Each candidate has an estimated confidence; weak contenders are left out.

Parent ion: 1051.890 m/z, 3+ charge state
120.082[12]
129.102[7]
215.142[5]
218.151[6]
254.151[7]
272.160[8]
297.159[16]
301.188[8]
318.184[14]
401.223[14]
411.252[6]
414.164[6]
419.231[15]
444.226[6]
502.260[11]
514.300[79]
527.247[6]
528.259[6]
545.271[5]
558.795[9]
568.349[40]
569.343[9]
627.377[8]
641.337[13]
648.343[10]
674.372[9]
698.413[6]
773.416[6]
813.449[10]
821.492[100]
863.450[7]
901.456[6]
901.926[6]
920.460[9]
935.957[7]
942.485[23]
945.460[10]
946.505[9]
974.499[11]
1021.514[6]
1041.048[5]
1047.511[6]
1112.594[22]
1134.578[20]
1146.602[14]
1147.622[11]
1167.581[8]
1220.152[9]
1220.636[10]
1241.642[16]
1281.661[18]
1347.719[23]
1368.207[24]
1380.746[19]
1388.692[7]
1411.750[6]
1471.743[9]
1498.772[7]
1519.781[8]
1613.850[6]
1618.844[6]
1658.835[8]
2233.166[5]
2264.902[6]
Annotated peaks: 821.492 = y9; 568.349 = y6; 1368.207 = y27++; 942.485 = b9-NH3; 1347.719 = y14; 297.159 = int PAQ; 419.231 = b4; 401.223 = b4-H2O; 318.184 = b3; 1146.602 = y23++; 120.082 = Imm-F; 1220.152 = y24++; 674.372 = y14++; 272.160 = int GIT; 301.188 = y3; 1519.781 = y16; 129.102 = y1-H2O; 254.151 = int PGV; 527.247 = int PSDNI; 444.226 = int PAQF; 414.164 = int PSDN; 411.252 = y9++; 1618.844 = y17
Putative IDs: {"FGITPAQFPDYKGLVGDPSDNIPGVPGIGPK": "fairly high"}
Modified residues: none; Matched intensity: 46%; Bonds covered: 10 of 30; Precursor neutral mass: 3152.648 Da; Order not fixed by the main ion series: F1-I3, P5-Q7, P9-L14, G16-D17, P18-I22, P23-V25, P26-I28, G29-K31

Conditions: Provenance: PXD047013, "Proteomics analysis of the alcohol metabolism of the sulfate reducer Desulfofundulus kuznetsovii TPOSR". Biological source: Desulfofundulus sp. TPOSR. The sample: strain: TPOSR (DSM 110707); genome: GCF_011393055.1; material: cells; treatment: lactate (20 mM) as electron donor; time: mid-exponential phase. Enzyme: trypsin. Fragmentation by HCD; spectra measured on Orbitrap Exploris 480.